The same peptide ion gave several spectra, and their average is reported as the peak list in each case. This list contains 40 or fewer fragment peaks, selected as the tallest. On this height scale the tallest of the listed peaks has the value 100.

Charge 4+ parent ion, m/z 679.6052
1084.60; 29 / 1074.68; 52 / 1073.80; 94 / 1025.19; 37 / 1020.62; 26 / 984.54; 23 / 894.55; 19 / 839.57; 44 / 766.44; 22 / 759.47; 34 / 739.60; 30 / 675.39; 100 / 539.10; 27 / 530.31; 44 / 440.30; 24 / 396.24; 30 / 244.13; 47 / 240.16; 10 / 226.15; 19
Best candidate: QVAN(deam)GVVDAFVHTVEQYVTKPVDAK
Match probability: 0.60
Explained peaks:
1084.60; 29 [b11-NH3] / 1074.68; 52 [?] / 1073.80; 94 [y19(2+)] / 1025.19; 37 [?] / 1020.62; 26 [y9] / 984.54; 23 [b10-H2O] / 894.55; 19 [?] / 839.57; 44 [b16-H2O(2+) or y8-H2O] / 766.44; 22 [b8-H2O] / 759.47; 34 [?] / 739.60; 30 [y13(2+)] / 675.39; 100 [p-H2O(4+)] / 539.10; 27 [y14(3+)] / 530.31; 44 [?] / 440.30; 24 [?] / 396.24; 30 [b4-H2O] / 244.13; 47 [?] / 240.16; 10 [?] / 226.15; 19 [?]

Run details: The sample under study is from Escherichia coli. Fragment ions were generated by HCD. Fragment tolerance: 0.5 m/z.